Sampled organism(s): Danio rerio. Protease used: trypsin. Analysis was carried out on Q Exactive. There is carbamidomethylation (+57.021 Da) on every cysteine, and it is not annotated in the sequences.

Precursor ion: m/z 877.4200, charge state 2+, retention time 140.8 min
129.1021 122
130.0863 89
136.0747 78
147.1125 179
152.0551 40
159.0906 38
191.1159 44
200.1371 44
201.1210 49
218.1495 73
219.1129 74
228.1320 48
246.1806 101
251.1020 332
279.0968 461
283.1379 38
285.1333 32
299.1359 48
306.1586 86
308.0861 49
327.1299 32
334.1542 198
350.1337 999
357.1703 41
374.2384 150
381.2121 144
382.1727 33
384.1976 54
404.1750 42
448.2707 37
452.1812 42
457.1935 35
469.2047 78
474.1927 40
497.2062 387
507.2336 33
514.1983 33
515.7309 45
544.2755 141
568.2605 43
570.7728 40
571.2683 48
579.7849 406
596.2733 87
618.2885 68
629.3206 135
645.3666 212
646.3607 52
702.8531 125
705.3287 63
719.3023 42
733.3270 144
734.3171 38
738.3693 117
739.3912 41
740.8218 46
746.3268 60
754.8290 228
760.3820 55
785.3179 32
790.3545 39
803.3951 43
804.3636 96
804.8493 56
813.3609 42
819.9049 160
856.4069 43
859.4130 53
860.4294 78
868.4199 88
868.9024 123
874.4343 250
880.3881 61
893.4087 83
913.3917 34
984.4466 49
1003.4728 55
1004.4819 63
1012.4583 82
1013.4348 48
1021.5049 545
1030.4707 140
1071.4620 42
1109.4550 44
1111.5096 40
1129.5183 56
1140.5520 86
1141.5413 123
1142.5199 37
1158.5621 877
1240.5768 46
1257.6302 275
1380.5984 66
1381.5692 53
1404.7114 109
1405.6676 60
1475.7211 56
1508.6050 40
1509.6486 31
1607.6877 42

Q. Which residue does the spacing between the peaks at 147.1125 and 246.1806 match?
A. The spacing of 99.0681 matches valine (V), whose residue mass is 99.0684.

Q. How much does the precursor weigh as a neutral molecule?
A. From (m/z − 1.00728) × 2 we get 1752.825 Da.

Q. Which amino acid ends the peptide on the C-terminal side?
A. Residue: lysine (K).

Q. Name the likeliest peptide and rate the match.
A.
* DYAFVHFNDRDGAVK, probability 99%

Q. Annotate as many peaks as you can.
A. 129.1021: y1-H2O, 130.0863: y1-NH3, 136.0747: immonium Y, 147.1125: y1, 191.1159: AF-CO internal, 219.1129: AF internal, 228.1320: GAV internal, 246.1806: y2, 251.1020: a2, 279.0968: b2, 285.1333: HF internal, 350.1337: b3, 374.2384: y4, 382.1727: YAF internal, 469.2047: a4, 497.2062: b4, 571.2683: y10-NH3 2+, 579.7849: y10 2+, 596.2733: b5, 629.3206: y11 2+, 645.3666: y6, 702.8531: y12 2+, 705.3287: a6, 733.3270: b6, 738.3693: y13 2+, 754.8290: b13 2+, 804.3636: b14 2+, 819.9049: y14 2+, 868.9024: precursor-NH3 2+, 874.4343: y8, 880.3881: b7, 1004.4819: y9-NH3, 1021.5049: y9, 1140.5520: y10-H2O, 1141.5413: y10-NH3, 1158.5621: y10, 1257.6302: y11, 1380.5984: b11

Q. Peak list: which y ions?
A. y1, y2, y4, y6, y8, y9, y10, y11, y12, y13 and y14.

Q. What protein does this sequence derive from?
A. Heterogeneous nuclear ribonucleoprotein Q (syncrip, Q6NUZ3), residues 372 to 386.

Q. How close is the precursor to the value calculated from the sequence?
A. Compared with the calculated m/z (877.4183), the error amounts to +2.0 ppm.

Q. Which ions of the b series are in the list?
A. b2, b3, b4, b5, b6, b7, b11, b13 and b14.